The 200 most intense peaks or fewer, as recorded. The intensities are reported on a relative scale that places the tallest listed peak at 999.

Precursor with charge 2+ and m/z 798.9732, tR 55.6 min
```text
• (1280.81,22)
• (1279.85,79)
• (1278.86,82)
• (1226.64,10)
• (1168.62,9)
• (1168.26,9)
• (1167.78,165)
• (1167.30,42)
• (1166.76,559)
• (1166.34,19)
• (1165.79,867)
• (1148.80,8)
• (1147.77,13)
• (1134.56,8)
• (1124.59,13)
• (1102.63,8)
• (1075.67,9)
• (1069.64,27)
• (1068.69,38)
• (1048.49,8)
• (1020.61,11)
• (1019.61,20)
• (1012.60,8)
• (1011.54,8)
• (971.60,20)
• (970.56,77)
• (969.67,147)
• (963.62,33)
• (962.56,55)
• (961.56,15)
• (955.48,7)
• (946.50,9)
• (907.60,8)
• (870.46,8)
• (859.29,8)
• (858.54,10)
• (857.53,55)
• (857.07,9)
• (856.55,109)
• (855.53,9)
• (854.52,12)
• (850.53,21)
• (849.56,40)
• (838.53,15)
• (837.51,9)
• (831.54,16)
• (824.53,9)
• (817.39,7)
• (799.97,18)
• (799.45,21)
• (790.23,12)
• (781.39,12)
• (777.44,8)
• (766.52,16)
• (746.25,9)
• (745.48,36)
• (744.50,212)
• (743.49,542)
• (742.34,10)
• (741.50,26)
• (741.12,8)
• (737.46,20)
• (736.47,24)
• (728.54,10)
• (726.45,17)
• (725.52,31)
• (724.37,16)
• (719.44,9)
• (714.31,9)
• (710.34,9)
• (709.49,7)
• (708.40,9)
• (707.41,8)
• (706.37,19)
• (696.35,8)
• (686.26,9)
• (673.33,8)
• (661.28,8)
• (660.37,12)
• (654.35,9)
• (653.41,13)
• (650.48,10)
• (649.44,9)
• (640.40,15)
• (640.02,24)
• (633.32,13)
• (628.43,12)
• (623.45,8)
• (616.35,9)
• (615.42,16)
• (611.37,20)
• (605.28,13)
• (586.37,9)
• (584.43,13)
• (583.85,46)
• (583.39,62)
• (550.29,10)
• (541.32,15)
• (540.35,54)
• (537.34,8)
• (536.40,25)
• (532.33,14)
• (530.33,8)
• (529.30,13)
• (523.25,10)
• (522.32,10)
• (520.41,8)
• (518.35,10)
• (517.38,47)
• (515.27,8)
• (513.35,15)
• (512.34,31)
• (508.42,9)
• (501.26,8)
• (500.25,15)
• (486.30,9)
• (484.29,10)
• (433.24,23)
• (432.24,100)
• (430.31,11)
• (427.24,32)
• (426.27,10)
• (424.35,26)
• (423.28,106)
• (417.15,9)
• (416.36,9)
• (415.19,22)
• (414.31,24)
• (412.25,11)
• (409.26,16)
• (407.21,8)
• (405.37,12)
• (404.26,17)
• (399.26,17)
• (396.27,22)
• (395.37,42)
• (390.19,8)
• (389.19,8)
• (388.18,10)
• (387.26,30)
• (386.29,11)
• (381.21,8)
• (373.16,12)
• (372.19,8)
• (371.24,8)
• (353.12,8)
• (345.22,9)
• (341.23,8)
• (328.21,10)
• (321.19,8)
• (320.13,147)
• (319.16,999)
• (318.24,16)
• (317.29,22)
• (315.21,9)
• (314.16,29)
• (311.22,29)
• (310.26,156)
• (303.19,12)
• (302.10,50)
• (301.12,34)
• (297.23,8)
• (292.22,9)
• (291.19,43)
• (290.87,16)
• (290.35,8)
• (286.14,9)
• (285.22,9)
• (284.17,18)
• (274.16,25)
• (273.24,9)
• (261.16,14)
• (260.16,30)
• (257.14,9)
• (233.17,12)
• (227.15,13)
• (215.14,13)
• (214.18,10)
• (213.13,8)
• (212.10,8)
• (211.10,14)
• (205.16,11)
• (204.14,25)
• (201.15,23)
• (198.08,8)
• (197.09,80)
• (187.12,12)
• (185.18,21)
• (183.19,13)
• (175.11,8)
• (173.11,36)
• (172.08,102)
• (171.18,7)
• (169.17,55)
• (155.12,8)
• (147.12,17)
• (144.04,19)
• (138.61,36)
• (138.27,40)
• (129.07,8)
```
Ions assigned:
| m/z | ion |
|---|---|
| 204.14 | y2 |
| 317.29 | y3 |
| 517.38 | y5 |
| 743.49 | y7 |
| 856.55 | y8 |
| 969.67 | y9 |
| 1068.69 | y10 |
| 1165.79 | y11 |
| 583.39 | y11(2+) |
| 1278.86 | y12 |
| 640.02 | y12(2+) |
| 172.08 | b2 |
| 319.16 | b3 |
| 432.24 | b4 |
| 741.50 | b7 |
| 1280.81 | b12 |
| 725.52 | y7-H2O |
| 301.12 | b3-H2O |
| 302.10 | b3-NH3 |
| 414.31 | b4-H2O |
| 512.34 | b5-NH3 |
| 611.37 | b6-NH3 |
| 291.19 | a3 |
| 433.24 | b4+i |
| 513.35 | b5-NH3+i |
| 518.35 | y5+i |
| 726.45 | y7-H2O+i |
| 742.34 | b7+i |
| 744.50 | y7+i |
| 970.56 | y9+i |
| 1069.64 | y10+i |
| 1279.85 | y12+i |
Putative peptide: NGFLPVLIPESLLGK
Estimated probability: 99%
Molecular formula: C76H125N17O20
Calculated mass: 1595.9287 Da
Mass error: +2.0 ppm
Explained intensity: 52%
Bonds covered: 10 of 14
Protein's organism: Nitrosopumilus maritimus
Order not shown by the fragments: N1-G2, P9-E10, S11-L12, G14-K15

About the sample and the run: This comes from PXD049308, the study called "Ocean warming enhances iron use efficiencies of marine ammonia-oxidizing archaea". The biological source of the sample is Nitrosopumilus maritimus SCM1. Conditions of this sample: strain: SCM1; material: whole cells; medium: trace metal clean medium with 1 mM ammonia. The digesting enzyme was trypsin. Measured on Orbitrap Fusion. Fragment masses are of low resolution, good to about 0.5 m/z.